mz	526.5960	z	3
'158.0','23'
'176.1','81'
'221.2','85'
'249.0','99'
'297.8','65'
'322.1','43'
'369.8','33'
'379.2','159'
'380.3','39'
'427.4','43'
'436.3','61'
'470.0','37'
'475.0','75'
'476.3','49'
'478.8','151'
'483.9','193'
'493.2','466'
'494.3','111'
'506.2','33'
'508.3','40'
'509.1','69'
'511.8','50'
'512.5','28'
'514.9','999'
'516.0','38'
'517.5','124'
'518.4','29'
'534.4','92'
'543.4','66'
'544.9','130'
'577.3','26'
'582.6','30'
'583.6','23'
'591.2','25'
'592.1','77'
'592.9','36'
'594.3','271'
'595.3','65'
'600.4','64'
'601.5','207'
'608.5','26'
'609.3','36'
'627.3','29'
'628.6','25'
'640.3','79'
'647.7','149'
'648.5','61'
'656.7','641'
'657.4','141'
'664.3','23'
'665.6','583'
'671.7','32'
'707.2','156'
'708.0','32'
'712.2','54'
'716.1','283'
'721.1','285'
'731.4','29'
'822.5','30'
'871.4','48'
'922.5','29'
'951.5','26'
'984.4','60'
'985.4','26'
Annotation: 322.1 -> y2 +FR, 379.2 -> y3 +G, 493.2 -> y4 +N, 594.3 -> y5 +T, 822.5 -> y7 +DL, 951.5 -> y8 +E, 544.9 -> y9++ +H, 601.5 -> y10++ +L, 665.6 -> y11++ +Q, 716.1 -> y12++ +T, 249.0 -> b2 +FT, 627.3 -> b5 +QLH, 871.4 -> b7 +ED, 436.3 -> b7++, 984.4 -> b8 +L, 543.4 -> b9++ +T, 600.4 -> b10++ +N, 609.3 -> b5-H2O, 483.9 -> b8-H2O++, 534.4 -> b9-H2O++, 221.2 -> a2, 380.3 -> y3 13C, 494.3 -> y4 13C, 595.3 -> y5 13C, 985.4 -> b8 13C
Possible identities:
- FTQLHEDLTNGFR: confident
Molecular formula: C70H104N20O22 | Monoisotopic mass: 1576.7634 Da | Mass error: +1.8 ppm | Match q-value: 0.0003 | Protein: V-type proton ATPase catalytic subunit A (KIW84_076861, A0A9D4VYX9) | Position in protein: 604-616 | Taxon: Pisum sativum | Residues the ladder does not order: F12-R13

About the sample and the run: The sample material stems from Lathyrus oleraceus. The sample: strain: k-3358 (low responsive); material: root; treatment: non-inoculated control; time: 4 weeks growth; medium: non-sterile soil. The protein sample was treated with trypsin for digestion. Fragmentation was carried out by CID, with LTQ Orbitrap as the instrument. Fragment tolerance: 0.5 m/z.